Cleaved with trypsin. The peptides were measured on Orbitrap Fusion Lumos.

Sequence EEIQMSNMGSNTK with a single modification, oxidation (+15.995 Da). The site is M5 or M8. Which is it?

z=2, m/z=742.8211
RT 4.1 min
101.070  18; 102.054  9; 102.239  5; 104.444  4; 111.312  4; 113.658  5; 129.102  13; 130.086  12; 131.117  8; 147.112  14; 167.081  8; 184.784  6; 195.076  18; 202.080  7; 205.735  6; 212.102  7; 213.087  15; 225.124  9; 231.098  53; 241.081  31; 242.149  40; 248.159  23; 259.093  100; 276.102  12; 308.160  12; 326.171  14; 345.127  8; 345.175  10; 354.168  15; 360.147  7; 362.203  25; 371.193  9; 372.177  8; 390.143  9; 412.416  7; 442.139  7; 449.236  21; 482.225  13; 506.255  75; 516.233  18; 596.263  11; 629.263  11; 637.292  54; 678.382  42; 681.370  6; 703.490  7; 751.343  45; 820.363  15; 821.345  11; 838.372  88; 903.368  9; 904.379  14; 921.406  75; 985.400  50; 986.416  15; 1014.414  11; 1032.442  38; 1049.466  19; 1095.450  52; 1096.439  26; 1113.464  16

M5 carries the modification: EEIQM(ox)SNMGSNTK. The evidence from y6 at 637.292, y7 at 751.343 and y8 at 838.372 fits M5 and not M8.

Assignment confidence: 99%
Matched peaks: 101.070 Q immonium, 102.054 a1, 129.102 y1-H2O, 130.086 y1-NH3, 147.112 y1, 202.080 SN internal, 231.098 a2, 241.081 b2-H2O, 242.149 IQ internal, 248.159 y2, 259.093 b2, 276.102 QM(ox) internal, 345.175 y3-NH3, 354.168 b3-H2O, 362.203 y3, 371.193 EIQ internal, 372.177 b3, 390.143 SNMG internal, 449.236 y4, 482.225 b4-H2O, 506.255 y5, 629.263 b5-H2O, 637.292 y6, 751.343 y7, 820.363 y8-H2O, 821.345 y8-NH3, 838.372 y8, 921.406 y9-CH4SO, 985.400 y9, 1049.466 y10-CH4SO, 1095.450 y10-H2O, 1096.439 y10-NH3, 1113.464 y10